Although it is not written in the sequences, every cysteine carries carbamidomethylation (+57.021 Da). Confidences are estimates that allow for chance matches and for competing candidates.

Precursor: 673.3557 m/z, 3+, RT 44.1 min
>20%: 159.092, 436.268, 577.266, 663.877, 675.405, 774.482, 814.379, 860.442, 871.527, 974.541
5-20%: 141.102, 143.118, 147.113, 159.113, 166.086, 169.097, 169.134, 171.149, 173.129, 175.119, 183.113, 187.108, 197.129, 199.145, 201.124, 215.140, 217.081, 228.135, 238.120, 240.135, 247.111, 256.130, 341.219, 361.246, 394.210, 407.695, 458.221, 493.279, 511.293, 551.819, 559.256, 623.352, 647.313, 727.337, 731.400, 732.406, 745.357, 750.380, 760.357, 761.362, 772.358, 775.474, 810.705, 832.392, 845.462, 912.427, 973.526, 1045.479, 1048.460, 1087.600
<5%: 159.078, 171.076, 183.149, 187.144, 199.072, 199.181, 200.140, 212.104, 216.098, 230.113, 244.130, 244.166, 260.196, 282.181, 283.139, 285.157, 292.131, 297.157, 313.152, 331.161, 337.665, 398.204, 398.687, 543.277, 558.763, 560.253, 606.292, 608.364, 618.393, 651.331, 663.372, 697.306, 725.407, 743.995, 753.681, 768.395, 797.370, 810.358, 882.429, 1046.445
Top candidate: VM[Oxidation]TQTPASVSEPVGGTVTIK
Match confidence: very high, 99%
Lower-ranked matches: nothing close
Formula: C86H148N22O31S; Monoisotopic mass: 2017.0402 Da; Matched intensity: 39%; Bonds covered: 11 of 19; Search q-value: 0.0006; Precursor neutral mass: 2017.045 Da; Order not fixed by the main ion series: V1-M2, T3-T5, P6-A7, S10-E11, G14-V17
Explained peaks: y(9) 871.527, y(7) 675.405, y(9)^2 436.268, b(5) 577.266, b(8)-H2O 814.379, y(8) 774.482, b(5)-H2O 559.256, b(7) 745.357, y(11) 1087.600, y(3) 361.246, int(PAS) 256.130, b(2) 247.111, b(8) 832.392, y(1) 147.113, int(PAS-H2O) 238.120, b(2)-CH4SO 183.113, int(GGT) 216.098, int(QTPA) 398.204, b(8)-CH4SO 768.395, y(2) 260.196, int(TQT-H2O) 313.152, int(TQT) 331.161

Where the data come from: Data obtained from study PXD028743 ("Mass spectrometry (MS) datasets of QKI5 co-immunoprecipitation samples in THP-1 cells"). The analysed material came from Homo sapiens. Sample conditions: strain: THP-1; material: nuclear lysate; treatment: anti-QKI5 immunoprecipitation. Cleaved with trypsin. Instrument used: Q Exactive. Fragmentation used: HCD.